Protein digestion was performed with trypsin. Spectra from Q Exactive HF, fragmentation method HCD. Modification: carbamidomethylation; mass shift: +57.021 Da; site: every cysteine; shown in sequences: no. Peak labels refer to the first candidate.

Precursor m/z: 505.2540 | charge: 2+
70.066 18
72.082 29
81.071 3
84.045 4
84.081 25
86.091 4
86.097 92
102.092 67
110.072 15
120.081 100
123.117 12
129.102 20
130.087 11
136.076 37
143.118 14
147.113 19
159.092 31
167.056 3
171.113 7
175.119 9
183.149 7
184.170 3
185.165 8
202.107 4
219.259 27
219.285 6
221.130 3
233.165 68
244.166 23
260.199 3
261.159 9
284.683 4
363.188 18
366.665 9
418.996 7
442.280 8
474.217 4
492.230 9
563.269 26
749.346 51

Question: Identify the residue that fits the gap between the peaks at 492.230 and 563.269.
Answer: A difference of 71.039 is observed; it matches alanine (A), residue mass 71.037.

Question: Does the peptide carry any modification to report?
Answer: Modifications to report: none.

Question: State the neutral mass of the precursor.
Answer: 1008.493 Da. Working: subtract the proton mass 1.00728 from the m/z, then multiply by 2.

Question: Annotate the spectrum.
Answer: 84.05 imm. E-H2O, 84.08 imm. K-NH3, 86.10 imm. L/I, 120.08 imm. F, 129.10 y1-H2O, 130.09 y1-NH3, 147.11 y1, 159.09 imm. W, 233.17 a2, 261.16 b2, 363.19 y3, 366.67 y6-NH3++, 474.22 y4-H2O, 492.23 y4, 563.27 y5, 749.35 y6

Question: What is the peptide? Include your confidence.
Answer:
  FLWAESEK, probability 99%

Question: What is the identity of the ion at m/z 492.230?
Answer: At m/z 492.230: y4, corresponding to the last 4 residues (ESEK), charge 1+.

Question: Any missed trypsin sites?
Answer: There are none.

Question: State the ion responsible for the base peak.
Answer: The ion observed at m/z 120.081 is imm. F. It represents the immonium ion of phenylalanine.

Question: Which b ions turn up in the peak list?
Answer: b2.